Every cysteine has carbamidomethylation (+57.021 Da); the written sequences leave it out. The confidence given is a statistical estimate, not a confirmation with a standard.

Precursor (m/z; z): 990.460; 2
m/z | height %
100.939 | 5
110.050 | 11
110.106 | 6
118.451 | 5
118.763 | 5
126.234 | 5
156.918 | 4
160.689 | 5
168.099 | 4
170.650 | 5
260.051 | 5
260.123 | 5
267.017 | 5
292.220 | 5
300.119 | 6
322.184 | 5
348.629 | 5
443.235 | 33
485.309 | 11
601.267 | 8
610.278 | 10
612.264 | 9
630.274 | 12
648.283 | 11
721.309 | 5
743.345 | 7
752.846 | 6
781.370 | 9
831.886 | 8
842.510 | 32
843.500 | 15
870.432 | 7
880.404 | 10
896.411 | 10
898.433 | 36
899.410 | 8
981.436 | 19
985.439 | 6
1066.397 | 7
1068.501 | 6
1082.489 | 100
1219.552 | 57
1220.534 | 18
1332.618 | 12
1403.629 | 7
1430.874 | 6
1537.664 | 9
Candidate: STETGTAIHPTYYDNGPR
Probability: 90%
Chemical formula: C85H126N24O31
Calculated monoisotopic mass: 1978.9021 Da
Share of listed intensity explained: 65%
Residues the ladder does not order: S1-T2, G5-A7, T11-D14, N15-R18
Fragment matches:
- internal TGT, 260.123
- b3-H2O, 300.119
- internal AIH, 322.184
- y4, 443.235
- y10-H2O 2+, 601.267
- y10 2+, 610.278
- b7-H2O, 630.274
- b7, 648.283
- b8-H2O, 743.345
- y14 2+, 781.370
- y15 2+, 831.886
- a9, 870.432
- b9-H2O, 880.404
- y16 2+, 896.411
- b9, 898.433
- p-H2O 2+, 981.436
- y8, 985.439
- y9, 1082.489
- y10, 1219.552
- y11, 1332.618
- b14, 1537.664

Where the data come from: Biological source: Marchantia polymorpha. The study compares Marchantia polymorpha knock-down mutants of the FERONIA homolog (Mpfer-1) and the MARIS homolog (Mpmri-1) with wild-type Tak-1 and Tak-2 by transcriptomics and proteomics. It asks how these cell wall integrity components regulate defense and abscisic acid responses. The sample: run type: fraction series; material: thallus with rhizoids; pooled conditions: Tak-1, Tak-2, Mpfer-1, Mpmri-1; extract: strong cation exchange fractionation; fraction: SCX fraction 6. The protease used was trypsin. Mass spectrometer Q Exactive Plus, fragmentation HCD.